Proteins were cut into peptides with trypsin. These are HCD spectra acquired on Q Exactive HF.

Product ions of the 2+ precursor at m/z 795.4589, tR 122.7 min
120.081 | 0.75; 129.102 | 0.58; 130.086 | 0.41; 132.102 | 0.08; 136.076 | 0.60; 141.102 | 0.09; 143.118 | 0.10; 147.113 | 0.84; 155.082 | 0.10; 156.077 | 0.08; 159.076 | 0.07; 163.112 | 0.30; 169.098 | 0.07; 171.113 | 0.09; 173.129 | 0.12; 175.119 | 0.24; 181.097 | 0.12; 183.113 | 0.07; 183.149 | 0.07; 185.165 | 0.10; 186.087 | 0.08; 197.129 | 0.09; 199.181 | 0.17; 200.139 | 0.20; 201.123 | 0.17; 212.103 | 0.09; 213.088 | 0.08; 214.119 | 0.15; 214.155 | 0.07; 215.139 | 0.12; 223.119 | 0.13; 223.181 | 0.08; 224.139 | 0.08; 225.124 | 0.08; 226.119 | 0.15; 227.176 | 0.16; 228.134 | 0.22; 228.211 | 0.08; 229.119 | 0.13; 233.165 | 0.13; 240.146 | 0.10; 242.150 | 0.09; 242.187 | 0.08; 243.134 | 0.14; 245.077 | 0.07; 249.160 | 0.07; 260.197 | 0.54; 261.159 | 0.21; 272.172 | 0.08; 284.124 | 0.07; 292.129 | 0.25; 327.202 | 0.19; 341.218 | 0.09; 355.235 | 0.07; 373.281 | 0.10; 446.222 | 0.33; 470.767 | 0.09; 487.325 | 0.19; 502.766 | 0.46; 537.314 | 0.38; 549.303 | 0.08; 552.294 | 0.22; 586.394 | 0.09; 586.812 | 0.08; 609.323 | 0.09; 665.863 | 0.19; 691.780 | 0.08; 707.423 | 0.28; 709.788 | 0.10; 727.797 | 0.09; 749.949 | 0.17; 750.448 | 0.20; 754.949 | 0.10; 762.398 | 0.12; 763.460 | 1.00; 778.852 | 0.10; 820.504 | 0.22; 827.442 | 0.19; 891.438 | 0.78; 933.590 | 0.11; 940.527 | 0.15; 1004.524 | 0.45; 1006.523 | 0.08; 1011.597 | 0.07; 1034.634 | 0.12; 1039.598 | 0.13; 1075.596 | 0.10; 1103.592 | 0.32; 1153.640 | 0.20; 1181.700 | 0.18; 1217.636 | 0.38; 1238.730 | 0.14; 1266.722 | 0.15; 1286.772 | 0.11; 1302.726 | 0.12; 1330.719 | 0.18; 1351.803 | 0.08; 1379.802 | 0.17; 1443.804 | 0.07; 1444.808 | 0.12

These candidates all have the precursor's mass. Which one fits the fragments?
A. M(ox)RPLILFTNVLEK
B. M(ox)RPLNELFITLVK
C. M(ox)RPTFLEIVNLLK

The answer is C. Match counts for b and y ions: 3 for A, 3 for B and 18 for C.

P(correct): 99%
Ion assignments: 147.113 -> y1+, 260.197 -> y2+, 373.281 -> y3+, 487.325 -> y4+, 586.394 -> y5+, 1286.772 -> y11+, 762.398 -> b6+, 891.438 -> b7+, 446.222 -> b7++, 1004.524 -> b8+, 502.766 -> b8++, 1103.592 -> b9+, 552.294 -> b9++, 1217.636 -> b10+, 609.323 -> b10++, 1330.719 -> b11+, 665.863 -> b11++, 1443.804 -> b12+, 129.102 -> y1-H2O+, 130.086 -> y1-NH3+, 242.187 -> y2-H2O+, 240.146 -> b2-CH4SO+, 827.442 -> b7-CH4SO+, 940.527 -> b8-CH4SO+, 1039.598 -> b9-CH4SO+, 1153.640 -> b10-CH4SO+, 1266.722 -> b11-CH4SO+, 1379.802 -> b12-CH4SO+, 1075.596 -> a9+, 1302.726 -> a11+, 763.460 -> prec-CH4SO++, 327.202 -> int(IVN), 341.218 -> int(NLL), 120.081 -> immonium F, 1444.808 -> b12+ isotope